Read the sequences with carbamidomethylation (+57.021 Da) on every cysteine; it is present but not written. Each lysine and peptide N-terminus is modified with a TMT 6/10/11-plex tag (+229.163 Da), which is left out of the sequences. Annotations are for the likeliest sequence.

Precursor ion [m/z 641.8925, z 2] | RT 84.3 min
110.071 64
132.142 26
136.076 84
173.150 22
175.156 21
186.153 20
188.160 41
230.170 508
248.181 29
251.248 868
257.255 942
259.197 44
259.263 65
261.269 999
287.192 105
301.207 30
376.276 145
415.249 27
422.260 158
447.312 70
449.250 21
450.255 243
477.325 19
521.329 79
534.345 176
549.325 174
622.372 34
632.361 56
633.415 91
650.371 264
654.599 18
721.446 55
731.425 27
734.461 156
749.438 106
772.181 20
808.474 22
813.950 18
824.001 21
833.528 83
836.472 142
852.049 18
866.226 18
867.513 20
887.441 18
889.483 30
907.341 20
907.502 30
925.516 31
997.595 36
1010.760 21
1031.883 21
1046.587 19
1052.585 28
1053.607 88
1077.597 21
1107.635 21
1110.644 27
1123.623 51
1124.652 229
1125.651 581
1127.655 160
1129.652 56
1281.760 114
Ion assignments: [(376.276, "y1+ +K"), (447.312, "y2+ +A"), (534.345, "y3+ +S"), (633.415, "y4+ +V"), (734.461, "y5+ +T"), (833.528, "y6+ +V"), (287.192, "b1+ +G"), (450.255, "b2+ +Y"), (549.325, "b3+ +V"), (650.371, "b4+ +T"), (749.438, "b5+ +V"), (836.472, "b6+ +S"), (907.502, "b7+ +A"), (632.361, "b4-H2O+"), (731.425, "b5-H2O+"), (259.197, "a1+"), (422.260, "a2+"), (521.329, "a3+"), (622.372, "a4+"), (721.446, "a5+"), (808.474, "a6+"), (136.076, "Y immonium"), (230.170, "cleaved tag")]
Top hit: GYVTVSAK (0.99)
Mods: only the fixed ones
Precursor error: +0.5 ppm
Share of listed intensity explained: 37%
Bond coverage: 7 of 7
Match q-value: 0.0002
Protein match: Laminin, alpha 3/5 (MGAL_10B077704, A0A8B6G9Q8)
Residues: 2893-2900
Species: Mytilus galloprovincialis
Observed mass: 1281.770 Da

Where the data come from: Derived from Mytilus galloprovincialis. Experimental condition: run type: fraction series; material: gills; mixed conditions: control, solvent control (acetone) and TDCPP 10 µg/L at 7 and 28 days; extract: high pH reversed-phase peptide fraction; fraction: fraction 6. Digestion: trypsin. Tandem mass spectra were obtained on LTQ Orbitrap Elite.